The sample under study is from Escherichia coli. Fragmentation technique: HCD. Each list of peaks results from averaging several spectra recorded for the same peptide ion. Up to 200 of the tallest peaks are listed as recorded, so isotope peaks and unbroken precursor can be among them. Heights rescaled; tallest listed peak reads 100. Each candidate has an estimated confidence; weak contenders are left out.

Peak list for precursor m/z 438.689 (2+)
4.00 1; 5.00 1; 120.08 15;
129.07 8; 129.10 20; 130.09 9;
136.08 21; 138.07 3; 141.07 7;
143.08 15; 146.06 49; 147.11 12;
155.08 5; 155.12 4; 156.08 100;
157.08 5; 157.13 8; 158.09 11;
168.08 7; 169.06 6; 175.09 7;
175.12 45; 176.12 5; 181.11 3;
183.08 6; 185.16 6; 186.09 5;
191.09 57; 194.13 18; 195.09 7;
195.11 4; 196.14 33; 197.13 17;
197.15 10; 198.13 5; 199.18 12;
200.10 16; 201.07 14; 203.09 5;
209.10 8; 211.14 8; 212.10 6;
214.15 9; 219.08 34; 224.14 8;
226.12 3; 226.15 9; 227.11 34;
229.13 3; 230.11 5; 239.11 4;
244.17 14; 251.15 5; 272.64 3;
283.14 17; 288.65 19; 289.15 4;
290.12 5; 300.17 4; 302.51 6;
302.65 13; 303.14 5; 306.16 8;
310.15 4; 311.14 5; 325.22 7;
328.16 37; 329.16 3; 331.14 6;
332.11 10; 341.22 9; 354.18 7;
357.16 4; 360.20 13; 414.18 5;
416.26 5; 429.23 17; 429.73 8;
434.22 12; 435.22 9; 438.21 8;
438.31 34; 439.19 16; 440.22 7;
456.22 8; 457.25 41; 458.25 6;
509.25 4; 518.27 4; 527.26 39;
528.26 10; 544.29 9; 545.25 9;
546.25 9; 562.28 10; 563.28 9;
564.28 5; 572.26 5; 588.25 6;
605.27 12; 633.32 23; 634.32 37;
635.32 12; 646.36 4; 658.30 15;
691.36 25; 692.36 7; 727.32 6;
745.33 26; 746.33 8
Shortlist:
#1 MSMAQTAH, probability 0.99
PTMs: none
Intensity explained: 32%
Order not shown by the fragments: none
Fragment annotation:
156.08,y1+
191.09,a2+
527.26,y5+
328.16,y3+
227.11,y2+
219.08,b2+
745.33,y7+
658.30,y6+
201.07,b2-H2O+
332.11,b3-H2O+
528.26,y5+ isotope
438.21,y4-H2O+
456.22,y4+
209.10,y2-H2O+
746.33,y7+ isotope
331.14,int. MAQ
727.32,y7-H2O+
157.08,y1+ isotope
290.12,int. SMA
310.15,y3-H2O+
509.25,y5-H2O+
329.16,y3+ isotope
138.07,y1-H2O+